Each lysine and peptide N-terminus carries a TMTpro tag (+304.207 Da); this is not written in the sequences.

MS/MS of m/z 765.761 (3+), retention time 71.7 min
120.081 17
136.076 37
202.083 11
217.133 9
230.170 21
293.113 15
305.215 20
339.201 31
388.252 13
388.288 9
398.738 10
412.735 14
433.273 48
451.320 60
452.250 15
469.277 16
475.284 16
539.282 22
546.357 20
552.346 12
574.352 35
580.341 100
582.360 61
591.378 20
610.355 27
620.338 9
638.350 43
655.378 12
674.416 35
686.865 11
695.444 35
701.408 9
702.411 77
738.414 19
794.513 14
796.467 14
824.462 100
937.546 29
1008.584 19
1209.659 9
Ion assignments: {"Imm-F": 120.081, "Imm-Y": 136.076, "internal SN": 202.083, "internal YE": 293.113, "whole tag": 305.215, "b1": 433.273, "y1": 451.320, "a2": 552.346, "b2": 580.341, "y2": 582.360, "y3": 695.444, "y4": 794.513, "a4": 796.467, "b4": 824.462, "b5": 937.546, "b6": 1008.584, "b8": 1209.659}
Peptide call: QFPFLASNYEVIMK
Confidence: 99%
From protein: DNA-directed RNA polymerase I subunit RPA1 (POLR1A, O95602)
Observed mass: 2294.261 Da

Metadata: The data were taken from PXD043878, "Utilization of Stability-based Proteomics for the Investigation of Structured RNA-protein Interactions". Species of origin: Homo sapiens. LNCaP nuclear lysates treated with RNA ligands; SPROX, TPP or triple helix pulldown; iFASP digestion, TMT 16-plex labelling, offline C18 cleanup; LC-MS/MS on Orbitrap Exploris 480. Digestion was done with trypsin. Spectra were recorded on Orbitrap Exploris 480 using HCD fragmentation.